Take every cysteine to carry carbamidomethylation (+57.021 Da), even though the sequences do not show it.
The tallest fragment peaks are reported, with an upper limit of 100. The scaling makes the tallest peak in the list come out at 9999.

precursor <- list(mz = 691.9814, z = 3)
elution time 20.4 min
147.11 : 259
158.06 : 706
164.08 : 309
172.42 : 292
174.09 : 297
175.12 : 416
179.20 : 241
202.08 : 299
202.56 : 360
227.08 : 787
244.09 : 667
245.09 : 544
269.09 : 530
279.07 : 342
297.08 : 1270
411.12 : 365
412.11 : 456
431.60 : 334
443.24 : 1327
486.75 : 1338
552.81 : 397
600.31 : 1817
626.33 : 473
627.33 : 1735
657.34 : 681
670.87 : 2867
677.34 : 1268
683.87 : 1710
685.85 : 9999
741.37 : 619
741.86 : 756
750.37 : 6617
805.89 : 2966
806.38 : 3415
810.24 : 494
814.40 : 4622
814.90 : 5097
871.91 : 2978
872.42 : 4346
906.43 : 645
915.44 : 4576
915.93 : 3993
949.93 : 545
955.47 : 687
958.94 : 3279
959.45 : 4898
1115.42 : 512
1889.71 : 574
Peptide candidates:
1) [Carbamyl]-NSSDQEGNNISSSSGHRVR 99%
PTMs: carbamylation on the N-terminus
Elemental formula: C78H128N32O35
Calculated mass: 2072.9220 Da
Source protein: MAX gene-associated protein (MGA, Q8IWI9)
Residues: 275-293
Species: Homo sapiens
Observed mass: 2072.922 Da
Residues whose order the peaks leave open: N9-I10, S12-V18
Identified fragments: 685.85 is y13++ | 750.37 is y14++ | 814.90 is y15++ iso1 | 959.45 is y18++ iso1 | 814.40 is y15++ | 915.44 is y17++ | 872.42 is y16++ iso1 | 958.94 is y18++ | 871.91 is y16++ | 805.89 is y15-NH3++ | 600.31 is y11++ | 486.75 is y9++ | 443.24 is y8++ | 677.34 is y13-NH3++ | 227.08 is b2-H2O | 741.86 is y14-NH3++ | 158.06 is b1 | 955.47 is y9-NH3 | 657.34 is y12++ | 244.09 is int DQ | 906.43 is y17-H2O++ | 741.37 is y14-H2O++ | 949.93 is y18-H2O++ | 245.09 is b2 | 175.12 is y1

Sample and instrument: The sample material stems from Homo sapiens. The sample: strain: U2OS; treatment: untreated; time: 0 h; extract: His10-SUMO-2 conjugate purification (denaturing). enzyme=trypsin. Note that fragmentation was by HCD.